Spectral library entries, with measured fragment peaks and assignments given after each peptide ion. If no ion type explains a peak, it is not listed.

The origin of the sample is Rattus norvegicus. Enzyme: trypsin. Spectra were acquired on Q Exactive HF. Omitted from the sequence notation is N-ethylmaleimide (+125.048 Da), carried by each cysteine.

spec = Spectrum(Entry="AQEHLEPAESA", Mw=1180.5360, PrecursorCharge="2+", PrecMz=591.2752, moz=np.array([84.0448,86.0969,90.0554,102.0551,110.0713,159.0764,169.0970,177.0867,200.1013,288.1183,298.1388,380.1918,403.1940,438.7119,466.2027,474.2184,503.2330,509.2327,551.2956,579.2881,680.3345,708.3303,876.4168,1005.4609]), rel_int=np.array([11,18,16,30,19,14,17,100,9,10,17,10,16,10,19,9,7,8,11,27,8,69,24,16]), ion=["immonium E-18","immonium L/I","y1","immonium E","immonium H","y2-18","int(PA)","y2","b2","y3-18","int(EPA)","int(EHL)","b7^2","b8^2","b4","y5","b9^2","int(EHLE)","a5","b5","a6","b6","b8","b9"])
Est. probability: 0.99

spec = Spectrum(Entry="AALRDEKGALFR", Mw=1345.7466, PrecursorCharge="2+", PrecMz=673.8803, moz=np.array([120.0810,175.1189,527.2875,563.3295,656.3322,665.3705,691.4233,820.4631,935.4989,1025.5771,1144.6398,1172.6343]), rel_int=np.array([17,77,11,12,33,100,15,14,17,11,11,15]), ion=["immonium F","y1","b5","y5","b6","precursor-17^2","y6","y7","y8","b10","a11","b11"])
Est. probability: 0.99